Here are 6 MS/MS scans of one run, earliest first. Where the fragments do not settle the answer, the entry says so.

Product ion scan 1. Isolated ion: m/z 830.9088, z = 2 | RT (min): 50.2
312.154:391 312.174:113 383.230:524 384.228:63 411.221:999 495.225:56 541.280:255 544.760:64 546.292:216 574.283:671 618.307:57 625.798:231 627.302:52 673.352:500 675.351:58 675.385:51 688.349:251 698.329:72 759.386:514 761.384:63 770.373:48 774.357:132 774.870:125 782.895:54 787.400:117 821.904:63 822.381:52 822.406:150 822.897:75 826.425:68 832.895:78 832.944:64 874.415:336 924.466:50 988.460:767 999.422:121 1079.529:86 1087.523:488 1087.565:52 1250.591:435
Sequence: [Delta:H(2)C(2)]-LGDVYVNDAFGTAHR 75% or another sequence or form 25%
Peak identities:
  312.154 b3
  312.174 y2
  383.230 a4
  411.221 b4
  541.280 y5
  546.292 a5
  574.283 b5
  625.798 y11 2+
  673.352 b6
  688.349 y6
  759.386 y7
  770.373 b7-NH3
  787.400 b7
  821.904 p-H2O 2+
  822.381 p-NH3 2+
  874.415 y8
  988.460 y9
  1087.523 y10
  1250.591 y11

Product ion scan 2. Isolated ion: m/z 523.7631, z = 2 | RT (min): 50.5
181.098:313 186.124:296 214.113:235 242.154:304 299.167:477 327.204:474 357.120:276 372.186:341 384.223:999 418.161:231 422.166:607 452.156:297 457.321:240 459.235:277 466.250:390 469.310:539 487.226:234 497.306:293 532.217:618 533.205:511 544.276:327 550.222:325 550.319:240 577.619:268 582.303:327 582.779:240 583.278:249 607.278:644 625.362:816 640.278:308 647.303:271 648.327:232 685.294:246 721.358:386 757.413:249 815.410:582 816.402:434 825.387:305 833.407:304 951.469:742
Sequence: NVIGLQMGTN 99%
Modifications: none
Explained intensity: 49%
Bond coverage: 5 of 9
Organism: Homo sapiens
Peptide ends: one end was not made by the enzyme
Peak identities:
  186.124 a2
  214.113 b2
  299.167 int(GLQ)
  327.204 b3
  384.223 b4
  422.166 y4
  469.310 a5
  497.306 b5
  532.217 y5-H2O
  533.205 y5-NH3
  550.222 y5
  625.362 b6
  815.410 y8-H2O
  816.402 y8-NH3
  833.407 y8

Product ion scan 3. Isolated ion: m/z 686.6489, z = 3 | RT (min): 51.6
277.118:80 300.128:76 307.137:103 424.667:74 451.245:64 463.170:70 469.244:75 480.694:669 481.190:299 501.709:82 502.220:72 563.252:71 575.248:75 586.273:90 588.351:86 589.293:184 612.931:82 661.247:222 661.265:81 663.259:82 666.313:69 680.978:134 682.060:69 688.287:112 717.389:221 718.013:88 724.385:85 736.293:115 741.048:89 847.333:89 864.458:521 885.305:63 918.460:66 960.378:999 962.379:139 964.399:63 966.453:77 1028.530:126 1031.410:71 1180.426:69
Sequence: KNVFVEFYAP[Oxidation]WC[Carbamidomethyl]GHC[Carbamidomethyl]K 35% or KNVFVEFYAPW[Oxidation]C[Carbamidomethyl]GHC[Carbamidomethyl]K 5% or another sequence or form 60%
Positional isomers that this scan does not fully resolve.
Peak identities (top candidate):
  277.118 int(EF)
  480.694 y7 2+
  588.351 b5
  661.247 y5
  680.978 p-NH3 3+
  717.389 b6
  847.333 y6
  864.458 b7
  960.378 y7
  1031.410 y8

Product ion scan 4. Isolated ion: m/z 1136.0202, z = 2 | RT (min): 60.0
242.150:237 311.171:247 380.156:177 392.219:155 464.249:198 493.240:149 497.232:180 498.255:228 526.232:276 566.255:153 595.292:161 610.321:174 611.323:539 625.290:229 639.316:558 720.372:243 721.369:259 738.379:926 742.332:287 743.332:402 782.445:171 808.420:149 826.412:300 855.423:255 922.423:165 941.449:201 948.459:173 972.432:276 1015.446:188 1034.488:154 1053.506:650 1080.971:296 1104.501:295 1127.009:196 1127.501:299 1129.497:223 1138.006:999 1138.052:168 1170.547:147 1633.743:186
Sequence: IQSYFVSDYDPTIEDSYTK 90%
Modifications: none
Explained intensity: 47%
Bond coverage: 7 of 18
Organism: Homo sapiens
Peptide ends: one end was not made by the enzyme
Peak identities:
  242.150 b2
  311.171 b3-H2O
  498.255 y4
  526.232 int(QSYF)
  611.323 a5
  639.316 b5
  720.372 b6-H2O
  738.379 b6
  742.332 y6
  855.423 y7
  922.423 b8-H2O
  1015.446 y17 2+
  1053.506 y9
  1127.009 p-H2O 2+
  1127.501 p-NH3 2+

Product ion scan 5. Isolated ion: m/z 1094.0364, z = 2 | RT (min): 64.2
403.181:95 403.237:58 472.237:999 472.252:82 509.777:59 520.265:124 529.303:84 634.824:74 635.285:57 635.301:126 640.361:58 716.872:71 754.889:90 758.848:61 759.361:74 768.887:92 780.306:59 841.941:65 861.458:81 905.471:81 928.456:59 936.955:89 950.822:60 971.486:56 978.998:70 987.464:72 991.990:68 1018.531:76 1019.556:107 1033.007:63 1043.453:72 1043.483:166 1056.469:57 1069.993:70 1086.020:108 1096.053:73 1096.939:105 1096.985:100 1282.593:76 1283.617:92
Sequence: KDLYANTVLSGGTTMYPGIAD 60% or another sequence or form 40%
Peak identities:
  472.237 y5
  635.301 y6
  905.471 b8
  991.990 b19 2+
  1282.593 y13

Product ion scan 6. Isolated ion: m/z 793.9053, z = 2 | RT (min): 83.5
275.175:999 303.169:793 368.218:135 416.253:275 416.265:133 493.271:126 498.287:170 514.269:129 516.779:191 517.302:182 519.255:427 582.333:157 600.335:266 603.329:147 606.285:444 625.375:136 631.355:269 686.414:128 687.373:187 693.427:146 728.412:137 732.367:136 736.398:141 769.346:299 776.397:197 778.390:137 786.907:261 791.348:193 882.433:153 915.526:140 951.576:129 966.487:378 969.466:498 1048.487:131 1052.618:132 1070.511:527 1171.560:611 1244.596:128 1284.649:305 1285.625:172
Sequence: [Delta:H(2)C(2)]-LYITTSLYSAWDK 85% or another sequence or form 15%
Modifications: an acetaldehyde adduct on the N-terminus
Explained intensity: 58%
Bond coverage: 8 of 12
Organism: Homo sapiens
Peak identities:
  275.175 a2
  303.169 b2
  416.253 b3
  517.302 b4
  519.255 y4
  600.335 b5-H2O
  606.285 y5
  687.373 b6-H2O
  769.346 y6
  882.433 y7
  969.466 y8
  1070.511 y9
  1171.560 y10
  1284.649 y11

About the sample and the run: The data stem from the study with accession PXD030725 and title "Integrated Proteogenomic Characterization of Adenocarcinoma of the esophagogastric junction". organism=Homo sapiens. The sample: material: esophagogastric junction tissue. Proteolytic enzyme: trypsin. MS/MS acquired on autoflex.